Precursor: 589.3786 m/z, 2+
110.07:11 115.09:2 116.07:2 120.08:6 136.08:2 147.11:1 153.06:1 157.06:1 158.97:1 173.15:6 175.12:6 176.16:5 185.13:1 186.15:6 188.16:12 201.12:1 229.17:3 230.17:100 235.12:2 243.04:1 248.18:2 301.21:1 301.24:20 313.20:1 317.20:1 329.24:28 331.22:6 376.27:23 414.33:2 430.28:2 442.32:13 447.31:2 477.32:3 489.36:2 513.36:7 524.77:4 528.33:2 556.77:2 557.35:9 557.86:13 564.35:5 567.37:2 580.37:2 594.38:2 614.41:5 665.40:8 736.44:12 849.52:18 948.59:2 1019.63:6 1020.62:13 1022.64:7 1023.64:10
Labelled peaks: 376.27 is y1, 477.32 is y2, 564.35 is y3, 665.40 is y4, 736.44 is y5, 849.52 is y6, 329.24 is b1, 442.32 is b2, 513.36 is b3, 614.41 is b4, 301.24 is a1, 414.33 is a2, 230.17 is tag ion
Candidate sequences:
* (+229.16)-VIATSTK(+229.16) | favoured
* (+229.16)-VLATSTK(+229.16) | outside chance
I/L variants: identical fragment masses.

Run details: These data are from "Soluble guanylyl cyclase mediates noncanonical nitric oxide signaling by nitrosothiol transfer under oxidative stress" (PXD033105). Species listed for the study: Mus musculus and Rattus norvegicus. Digestion enzyme: trypsin. The data come from Q Exactive HF.